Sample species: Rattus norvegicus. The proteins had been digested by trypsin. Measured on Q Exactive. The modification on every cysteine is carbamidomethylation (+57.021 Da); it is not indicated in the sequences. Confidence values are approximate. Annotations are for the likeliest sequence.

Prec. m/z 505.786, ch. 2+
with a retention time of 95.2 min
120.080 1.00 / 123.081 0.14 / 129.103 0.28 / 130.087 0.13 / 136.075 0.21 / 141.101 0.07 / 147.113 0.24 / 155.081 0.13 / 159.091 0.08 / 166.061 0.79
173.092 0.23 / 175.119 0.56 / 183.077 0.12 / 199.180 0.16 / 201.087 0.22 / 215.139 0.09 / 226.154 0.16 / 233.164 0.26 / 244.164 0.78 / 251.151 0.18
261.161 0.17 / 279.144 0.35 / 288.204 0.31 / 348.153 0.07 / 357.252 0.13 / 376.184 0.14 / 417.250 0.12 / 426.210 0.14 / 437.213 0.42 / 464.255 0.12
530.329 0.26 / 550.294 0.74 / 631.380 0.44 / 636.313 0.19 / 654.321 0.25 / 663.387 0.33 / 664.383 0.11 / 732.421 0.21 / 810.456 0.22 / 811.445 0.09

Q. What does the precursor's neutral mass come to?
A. The calculation (m/z − 1.00728) × 2 returns 1009.557 Da.

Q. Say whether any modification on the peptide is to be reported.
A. Yes, it is modified: formylation on the N-terminus.

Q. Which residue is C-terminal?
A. Residue: lysine (K).

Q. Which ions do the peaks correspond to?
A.
147.113 → y1
244.164 → y2
357.252 → y3
732.421 → y6
166.061 → b1
279.144 → b2
426.210 → b3
654.321 → b5
129.103 → y1-H2O
130.087 → y1-NH3
226.154 → y2-H2O
636.313 → b5-H2O
251.151 → a2
233.164 → internal LF-CO
261.161 → internal LF
376.184 → internal FLD
120.080 → Imm-F

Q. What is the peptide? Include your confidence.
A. [+27.9949]-HLFLDLPK [90%]

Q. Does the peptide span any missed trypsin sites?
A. None.

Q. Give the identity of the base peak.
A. m/z: 120.080 | Ion: Imm-F | Description: the immonium ion of phenylalanine